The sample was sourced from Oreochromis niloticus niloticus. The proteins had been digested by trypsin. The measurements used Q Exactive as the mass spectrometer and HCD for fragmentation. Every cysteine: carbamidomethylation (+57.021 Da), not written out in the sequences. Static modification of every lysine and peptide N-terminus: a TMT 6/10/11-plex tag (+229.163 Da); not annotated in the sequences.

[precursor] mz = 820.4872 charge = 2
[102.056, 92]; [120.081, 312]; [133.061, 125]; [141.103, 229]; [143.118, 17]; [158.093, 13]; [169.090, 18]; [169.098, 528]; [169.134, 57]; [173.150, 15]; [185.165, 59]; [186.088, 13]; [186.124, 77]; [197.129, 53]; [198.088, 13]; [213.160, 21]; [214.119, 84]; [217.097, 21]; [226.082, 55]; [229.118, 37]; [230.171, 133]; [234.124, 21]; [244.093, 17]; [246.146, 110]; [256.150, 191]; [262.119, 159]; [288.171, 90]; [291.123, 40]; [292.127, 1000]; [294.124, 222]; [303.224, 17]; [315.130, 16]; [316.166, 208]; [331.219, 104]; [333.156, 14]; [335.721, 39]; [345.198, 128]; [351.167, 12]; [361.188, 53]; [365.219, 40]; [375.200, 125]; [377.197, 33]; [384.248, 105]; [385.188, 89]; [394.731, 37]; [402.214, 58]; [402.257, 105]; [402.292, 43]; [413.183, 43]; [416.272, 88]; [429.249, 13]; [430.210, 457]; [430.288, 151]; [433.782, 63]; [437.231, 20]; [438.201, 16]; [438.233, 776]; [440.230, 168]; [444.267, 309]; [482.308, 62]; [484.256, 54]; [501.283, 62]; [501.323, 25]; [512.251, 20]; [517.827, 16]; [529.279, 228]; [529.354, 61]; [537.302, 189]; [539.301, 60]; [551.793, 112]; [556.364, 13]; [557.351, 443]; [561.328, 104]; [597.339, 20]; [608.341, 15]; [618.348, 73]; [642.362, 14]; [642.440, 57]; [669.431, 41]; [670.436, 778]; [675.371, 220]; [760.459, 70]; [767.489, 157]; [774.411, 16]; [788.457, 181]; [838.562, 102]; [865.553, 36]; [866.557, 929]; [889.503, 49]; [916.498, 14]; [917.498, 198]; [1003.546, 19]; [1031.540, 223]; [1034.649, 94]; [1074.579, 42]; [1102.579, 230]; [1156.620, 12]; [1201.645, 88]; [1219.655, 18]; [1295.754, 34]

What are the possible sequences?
{"DVILPVPAFNVIN": "high, 99%"}

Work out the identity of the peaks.
120.081  immonium F
133.061  y_1
229.118  y_2-17
230.171  whole tag
246.146  y_2
316.166  internal PAF
333.156  internal AFN
345.198  b_1
361.188  internal FNV
365.219  internal PVPA
416.272  a_2
430.210  internal PAFN
444.267  b_2
529.279  internal PAFNV
529.354  a_3
557.351  b_3
642.362  internal PAFNVI
642.440  a_4
670.436  b_4
767.489  b_5
774.411  y_7
838.562  a_6
866.557  b_6
1034.649  b_8
1295.754  b_10